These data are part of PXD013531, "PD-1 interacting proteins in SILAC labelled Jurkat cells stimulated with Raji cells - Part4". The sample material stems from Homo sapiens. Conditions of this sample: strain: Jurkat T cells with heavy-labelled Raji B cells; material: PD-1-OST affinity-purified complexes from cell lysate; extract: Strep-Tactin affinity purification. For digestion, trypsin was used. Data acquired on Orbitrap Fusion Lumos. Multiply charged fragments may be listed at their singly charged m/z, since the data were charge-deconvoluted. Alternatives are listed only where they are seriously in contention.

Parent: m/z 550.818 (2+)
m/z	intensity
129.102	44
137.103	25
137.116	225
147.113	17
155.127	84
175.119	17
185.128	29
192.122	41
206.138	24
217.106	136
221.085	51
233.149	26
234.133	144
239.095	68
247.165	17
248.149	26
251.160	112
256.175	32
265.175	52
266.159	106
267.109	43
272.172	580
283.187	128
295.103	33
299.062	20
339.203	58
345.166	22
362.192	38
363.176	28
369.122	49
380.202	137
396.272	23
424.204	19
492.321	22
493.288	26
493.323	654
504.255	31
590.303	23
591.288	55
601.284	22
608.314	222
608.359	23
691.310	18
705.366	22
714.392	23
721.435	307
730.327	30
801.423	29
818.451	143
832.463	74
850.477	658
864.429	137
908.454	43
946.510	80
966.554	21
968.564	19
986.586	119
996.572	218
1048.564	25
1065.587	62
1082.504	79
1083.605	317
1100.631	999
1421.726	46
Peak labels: y1-H2O (137.116) | y1 (155.127) | b2-H2O (233.149) | b2-NH3 (234.133) | y4++ (247.165) | internal-K(+8)E-H2O (248.149) | b2 (251.160) | y2 (256.175) | internal-K(+8)E (266.159) | internal-R(+10)AT (339.203) | b3-H2O (362.192) | b3-NH3 (363.176) | b3 (380.202) | b4 (493.288) | y4 (493.323) | b5-H2O (590.303) | b5-NH3 (591.288) | b5 (608.314) | y6 (721.435) | y7-H2O (832.463) | y7 (850.477) | b8 (946.510) | y8 (986.586) | precursor (1100.631)
Rank 1: NK(+8)ELDR(+10)ATK(+8)
ID confidence: 0.75
Precursor neutral mass: 1099.621 Da